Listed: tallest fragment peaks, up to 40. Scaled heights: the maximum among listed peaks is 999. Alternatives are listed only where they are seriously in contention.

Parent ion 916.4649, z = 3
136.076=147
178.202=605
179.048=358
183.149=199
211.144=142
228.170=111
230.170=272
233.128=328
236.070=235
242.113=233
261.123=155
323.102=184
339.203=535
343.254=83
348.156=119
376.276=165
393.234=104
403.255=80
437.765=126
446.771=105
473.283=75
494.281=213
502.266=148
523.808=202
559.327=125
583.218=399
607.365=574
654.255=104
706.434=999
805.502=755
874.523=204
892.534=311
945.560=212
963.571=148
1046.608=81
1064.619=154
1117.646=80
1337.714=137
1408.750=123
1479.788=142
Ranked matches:
  [TMT6plex]-YTIVVSATASDAAPLQYLAPYSGC[Carbamidomethyl]: 99%
Elemental formula: C121[13C]4H192N27[15N]O39S
Theoretical neutral mass: 2746.3727 Da
Precursor error: +0.1 ppm
Bonds covered: 16 of 23
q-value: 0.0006
From protein: ATP synthase F(1) complex subunit alpha, mitochondrial (Atp5f1a, Q03265)
Cleavage: one end was not made by the enzyme
Residues whose order the peaks leave open: A9-D11, P14-L18, P20-Y21
Peak assignments:
y1	179.048
y2	236.070
y3	323.102
y5	583.218
y6	654.255
b1	393.234
b2	494.281
b3	607.365
b4	706.434
b5	805.502
b6	892.534
b7	963.571
b8	1064.619
b11	1337.714
b12	1408.750
b13	1479.788
b6-H2O	874.523
b7-H2O	945.560
b8-H2O	1046.608
b9-H2O	1117.646
int PL-CO	183.149
int PL	211.144
int PY-CO	233.128
int PY	261.123
int PLQ	339.203
int PYS	348.156
int PLQY	502.266
immonium Y	136.076
whole tag	230.170

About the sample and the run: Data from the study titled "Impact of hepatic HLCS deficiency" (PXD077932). Derived from Mus musculus. Conditions of this sample: run type: fraction series; material: liver; genotype: Hlcs floxed; time: 24 h fasted; tmt mix: eGFP-injected control and iCre-injected Hlcs liver knockout; fraction: 10. Enzyme used for proteolysis: trypsin. Instrument = Orbitrap Fusion Lumos; fragmentation = HCD.